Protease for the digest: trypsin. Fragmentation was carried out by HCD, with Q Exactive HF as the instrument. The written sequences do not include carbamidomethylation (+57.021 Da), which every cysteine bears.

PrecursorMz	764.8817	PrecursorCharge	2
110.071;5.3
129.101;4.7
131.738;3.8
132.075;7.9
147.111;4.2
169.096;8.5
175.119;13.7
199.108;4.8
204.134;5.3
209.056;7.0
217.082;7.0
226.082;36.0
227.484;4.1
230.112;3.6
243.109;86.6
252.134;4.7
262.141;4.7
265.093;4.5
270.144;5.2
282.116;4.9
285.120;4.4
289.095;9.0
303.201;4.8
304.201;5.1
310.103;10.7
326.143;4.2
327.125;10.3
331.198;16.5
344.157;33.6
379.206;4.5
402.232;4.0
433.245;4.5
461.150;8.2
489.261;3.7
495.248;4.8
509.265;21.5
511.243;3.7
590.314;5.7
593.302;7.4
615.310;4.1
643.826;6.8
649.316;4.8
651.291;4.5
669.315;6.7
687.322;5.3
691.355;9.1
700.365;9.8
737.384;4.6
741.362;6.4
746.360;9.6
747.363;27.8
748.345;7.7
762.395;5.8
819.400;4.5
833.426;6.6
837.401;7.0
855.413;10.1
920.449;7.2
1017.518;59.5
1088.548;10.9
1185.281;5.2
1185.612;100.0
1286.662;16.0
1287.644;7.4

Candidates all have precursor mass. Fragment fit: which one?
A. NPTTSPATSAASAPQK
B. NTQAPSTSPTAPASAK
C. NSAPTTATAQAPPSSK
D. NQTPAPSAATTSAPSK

D, which is NQTPAPSAATTSAPSK. Looking at matched b and y ions, we get 2 for A, 6 for B, 1 for C and 17 for D.

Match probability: 99%
Peak identities: [(129.10, "y1-H2O"), (147.11, "y1"), (169.10, "int PA"), (199.11, "int TP"), (226.08, "b2-NH3"), (230.11, "int QT"), (243.11, "b2"), (252.13, "int TPA-H2O"), (270.14, "int TPA"), (326.14, "b3-H2O"), (327.13, "b3-NH3"), (331.20, "y3"), (344.16, "b3"), (402.23, "y4"), (489.26, "y5"), (509.27, "y11^2"), (590.31, "y6"), (593.30, "y13^2"), (643.83, "y14^2"), (691.36, "y7"), (762.40, "y8"), (833.43, "y9"), (920.45, "y10"), (1017.52, "y11"), (1088.55, "y12"), (1185.61, "y13"), (1286.66, "y14")]